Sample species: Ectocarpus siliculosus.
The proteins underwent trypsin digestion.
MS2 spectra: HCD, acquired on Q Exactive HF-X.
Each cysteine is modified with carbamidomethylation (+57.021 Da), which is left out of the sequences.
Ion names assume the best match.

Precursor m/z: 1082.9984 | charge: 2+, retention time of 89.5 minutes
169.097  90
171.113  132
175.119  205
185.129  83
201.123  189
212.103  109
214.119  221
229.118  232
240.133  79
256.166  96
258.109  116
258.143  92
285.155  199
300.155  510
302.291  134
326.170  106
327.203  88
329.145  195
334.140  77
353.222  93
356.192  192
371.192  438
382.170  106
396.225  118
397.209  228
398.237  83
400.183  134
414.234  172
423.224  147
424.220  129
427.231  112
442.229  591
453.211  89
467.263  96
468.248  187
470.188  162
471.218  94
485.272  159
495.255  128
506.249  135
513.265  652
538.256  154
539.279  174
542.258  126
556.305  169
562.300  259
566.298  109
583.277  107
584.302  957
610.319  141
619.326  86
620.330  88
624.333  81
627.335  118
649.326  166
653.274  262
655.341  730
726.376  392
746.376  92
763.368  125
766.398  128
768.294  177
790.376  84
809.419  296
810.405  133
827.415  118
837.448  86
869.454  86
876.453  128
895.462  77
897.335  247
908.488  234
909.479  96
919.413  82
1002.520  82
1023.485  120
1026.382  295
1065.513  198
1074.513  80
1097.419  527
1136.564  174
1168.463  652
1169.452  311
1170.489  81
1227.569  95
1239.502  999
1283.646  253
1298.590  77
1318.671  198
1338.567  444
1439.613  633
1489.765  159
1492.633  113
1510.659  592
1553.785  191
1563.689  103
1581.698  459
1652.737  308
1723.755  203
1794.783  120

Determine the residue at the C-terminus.
Residue: lysine (K).

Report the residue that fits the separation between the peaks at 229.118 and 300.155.
The match is alanine (A): gap 71.037, residue mass 71.037.

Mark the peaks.
423.22: y3 +FEK, 538.26: y4 +D, 653.27: y5 +D, 768.29: y6 +D, 897.34: y7 +E, 1026.38: y8 +E, 1097.42: y9 +A, 1168.46: y10 +A, 1239.50: y11 +A, 1338.57: y12 +V, 1439.61: y13 +T, 1510.66: y14 +A, 1581.70: y15 +A, 1652.74: y16 +A, 1723.76: y17 +A, 1794.78: y18 +A, 229.12: b2 +DL, 300.16: b3 +A, 371.19: b4 +A, 442.23: b5 +A, 513.27: b6 +A, 584.30: b7 +A, 655.34: b8 +A, 726.38: b9 +A, 827.42: b10 +T, 258.14: y2-H2O, 1492.63: y14-H2O, 1563.69: y15-H2O, 424.22: b5-H2O, 495.26: b6-H2O, 566.30: b7-H2O, 809.42: b10-H2O, 908.49: b11-H2O, 201.12: a2, 414.23: a5, 485.27: a6, 556.31: a7, 171.11: int(VA), 185.13: int(LA), 214.12: int(AAA), 256.17: int(LAA), 285.16: int(AAAA), 327.20: int(LAAA)

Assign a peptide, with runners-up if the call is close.
#1 DLAAAAAAATVAAAEEDDDFEK (confidence 0.99)

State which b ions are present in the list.
b2, b3, b4, b5, b6, b7, b8, b9 and b10.

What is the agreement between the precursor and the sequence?
Theory gives m/z 1082.9977; the error is then +0.7 ppm.

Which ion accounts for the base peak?
Assignment for m/z 1239.502: y11, i.e. the last 11 residues (AAAEEDDDFEK), charge 1+.